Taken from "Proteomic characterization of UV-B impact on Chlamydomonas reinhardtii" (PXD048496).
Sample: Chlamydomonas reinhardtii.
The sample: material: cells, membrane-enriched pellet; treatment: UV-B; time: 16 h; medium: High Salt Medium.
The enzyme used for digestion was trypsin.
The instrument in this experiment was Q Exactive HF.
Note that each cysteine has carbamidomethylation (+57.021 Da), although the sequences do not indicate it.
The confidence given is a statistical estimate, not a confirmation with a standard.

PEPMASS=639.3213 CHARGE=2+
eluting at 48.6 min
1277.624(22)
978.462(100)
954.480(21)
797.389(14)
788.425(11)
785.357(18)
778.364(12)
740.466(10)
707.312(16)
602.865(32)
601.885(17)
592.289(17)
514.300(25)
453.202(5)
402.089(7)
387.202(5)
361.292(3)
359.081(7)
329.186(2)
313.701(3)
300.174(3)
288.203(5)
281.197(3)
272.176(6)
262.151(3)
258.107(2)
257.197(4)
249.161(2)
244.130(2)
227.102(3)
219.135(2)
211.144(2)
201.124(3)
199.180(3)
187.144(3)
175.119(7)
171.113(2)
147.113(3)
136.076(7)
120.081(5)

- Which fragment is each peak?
  y1: 175.119
y2: 288.203
y5: 592.289
y6: 707.312
y7: 778.364
y9: 978.462
b2: 300.174
b3: 387.202
a2: 272.176
precursor: 1277.624
internal SL: 201.124

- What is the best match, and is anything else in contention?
  LWSLADGSCLR (confidence 0.99)

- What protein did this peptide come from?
  U3 small nucleolar RNA-associated protein 13 C-terminal domain-containing protein (CHLRE_07g344050v5, A0A2K3DKU8), residues 652 to 662.